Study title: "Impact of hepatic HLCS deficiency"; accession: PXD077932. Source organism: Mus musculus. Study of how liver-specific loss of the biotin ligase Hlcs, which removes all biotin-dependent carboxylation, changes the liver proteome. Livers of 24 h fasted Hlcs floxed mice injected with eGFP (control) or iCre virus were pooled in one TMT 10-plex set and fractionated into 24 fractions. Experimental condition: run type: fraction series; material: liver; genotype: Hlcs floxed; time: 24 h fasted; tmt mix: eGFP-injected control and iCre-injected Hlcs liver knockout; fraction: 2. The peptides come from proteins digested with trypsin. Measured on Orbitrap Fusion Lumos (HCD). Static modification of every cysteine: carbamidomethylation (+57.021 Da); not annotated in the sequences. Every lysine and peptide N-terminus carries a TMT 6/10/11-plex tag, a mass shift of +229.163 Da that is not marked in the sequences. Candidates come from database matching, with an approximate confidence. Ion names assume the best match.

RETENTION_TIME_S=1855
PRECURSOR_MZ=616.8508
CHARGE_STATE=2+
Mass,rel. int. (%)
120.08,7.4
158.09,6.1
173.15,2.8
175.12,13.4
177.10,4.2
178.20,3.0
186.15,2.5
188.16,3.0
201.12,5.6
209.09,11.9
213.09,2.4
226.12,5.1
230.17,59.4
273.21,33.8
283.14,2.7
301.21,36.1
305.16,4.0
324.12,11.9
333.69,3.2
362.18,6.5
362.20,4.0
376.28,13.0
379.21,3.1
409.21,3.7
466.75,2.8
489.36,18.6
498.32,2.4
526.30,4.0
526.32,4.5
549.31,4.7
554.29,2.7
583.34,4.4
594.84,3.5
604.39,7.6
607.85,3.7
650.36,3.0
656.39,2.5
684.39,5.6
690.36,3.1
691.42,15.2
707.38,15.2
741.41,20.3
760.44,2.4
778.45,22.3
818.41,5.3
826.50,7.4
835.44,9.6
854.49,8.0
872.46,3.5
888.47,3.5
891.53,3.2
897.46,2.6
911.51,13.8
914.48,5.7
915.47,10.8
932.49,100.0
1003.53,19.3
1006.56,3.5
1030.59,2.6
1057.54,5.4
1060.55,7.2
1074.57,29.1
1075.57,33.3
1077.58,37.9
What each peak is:
- y9, 932.49
- tag ion, 230.17
- b1, 301.21
- a1, 273.21
- b6, 741.41
- y7, 707.38
- b8, 911.51
- y1, 175.12
- y9-NH3, 915.47
- y8, 835.44
- b7, 854.49
- imm F, 120.08
- a7, 826.50
- y3-NH3, 362.18
- y1-NH3, 158.09
- y9-H2O, 914.48
- b5, 684.39
- y8-NH3, 818.41
- internal-PQ, 226.12
- y5, 549.31
- b3, 526.32
- b4, 583.34
- y2-NH3, 305.16
- precursor-H2O++, 607.85
- y7-NH3, 690.36
- y3, 379.21
- y6, 650.36
- y9++, 466.75
- internal-PQGTGL, 554.29
- internal-PQG, 283.14
- a5, 656.39
- a3, 498.32
Suggested sequence: APQGTGLGFR - confident
Modifications: only the fixed ones | Molecular formula: C52[13C]4H90N15[15N]O15 | Precursor mass error: -0.5 ppm | Precursor neutral mass: 1231.687 Da | Specificity: one end was not made by the enzyme